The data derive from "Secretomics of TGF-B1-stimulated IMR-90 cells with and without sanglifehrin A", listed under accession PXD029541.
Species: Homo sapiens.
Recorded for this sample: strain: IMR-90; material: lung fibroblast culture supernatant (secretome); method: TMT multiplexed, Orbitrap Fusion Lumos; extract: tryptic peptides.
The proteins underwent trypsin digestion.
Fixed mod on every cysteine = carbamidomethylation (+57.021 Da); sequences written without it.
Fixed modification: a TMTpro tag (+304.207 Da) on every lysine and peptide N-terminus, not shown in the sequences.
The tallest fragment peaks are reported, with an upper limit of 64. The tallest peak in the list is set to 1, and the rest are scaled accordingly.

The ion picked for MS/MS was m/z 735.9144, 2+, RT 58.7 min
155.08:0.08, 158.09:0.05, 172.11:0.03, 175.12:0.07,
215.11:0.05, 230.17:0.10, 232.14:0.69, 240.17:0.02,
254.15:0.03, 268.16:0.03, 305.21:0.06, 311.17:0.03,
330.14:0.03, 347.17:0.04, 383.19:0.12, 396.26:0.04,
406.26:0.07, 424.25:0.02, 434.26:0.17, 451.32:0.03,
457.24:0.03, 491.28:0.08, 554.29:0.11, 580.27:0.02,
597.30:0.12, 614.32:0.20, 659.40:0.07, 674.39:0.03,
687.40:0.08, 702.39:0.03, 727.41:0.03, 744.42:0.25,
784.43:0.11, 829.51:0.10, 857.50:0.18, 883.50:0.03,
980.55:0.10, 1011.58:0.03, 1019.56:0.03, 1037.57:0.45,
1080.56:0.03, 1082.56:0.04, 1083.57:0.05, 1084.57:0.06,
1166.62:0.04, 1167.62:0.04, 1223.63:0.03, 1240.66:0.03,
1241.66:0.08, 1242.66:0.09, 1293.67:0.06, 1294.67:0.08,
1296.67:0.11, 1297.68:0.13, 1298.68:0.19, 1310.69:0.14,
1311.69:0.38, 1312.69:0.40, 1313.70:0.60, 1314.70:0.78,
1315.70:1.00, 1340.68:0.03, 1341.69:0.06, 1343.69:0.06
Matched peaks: 175.12 is y(1) +R; 232.14 is y(2) +G; 347.17 is y(3) +D; 614.32 is y(6) +PGI; 727.41 is y(7) +L; 784.43 is y(8) +G; 883.50 is y(9) +V; 980.55 is y(10) +P; 1037.57 is y(11) +G; 434.26 is b(1) +E; 491.28 is b(2) +G; 687.40 is b(4) +PV; 744.42 is b(5) +G; 857.50 is b(6) +L; 1011.58 is b(8) +PG; 158.09 is y(1)-17; 215.11 is y(2)-17; 330.14 is y(3)-17; 597.30 is y(6)-17; 1019.56 is y(11)-18; 406.26 is a(1); 659.40 is a(4); 829.51 is a(6); 254.15 is internal-GPV; 268.16 is internal-GLP; 311.17 is internal-GPVG; 383.19 is internal-PGID; 305.21 is cleaved tag
Candidate: EGPVGLPGIDGR (99%)
PTMs: only the fixed ones
Calculated monoisotopic mass: 1469.8163 Da
Mass error: -1.4 ppm
Intensity explained: 39%
Bonds covered: 10 of 11
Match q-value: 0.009
Taxon: Homo sapiens
Measured neutral mass: 1469.814 Da
Residues the ladder does not order: P7-G8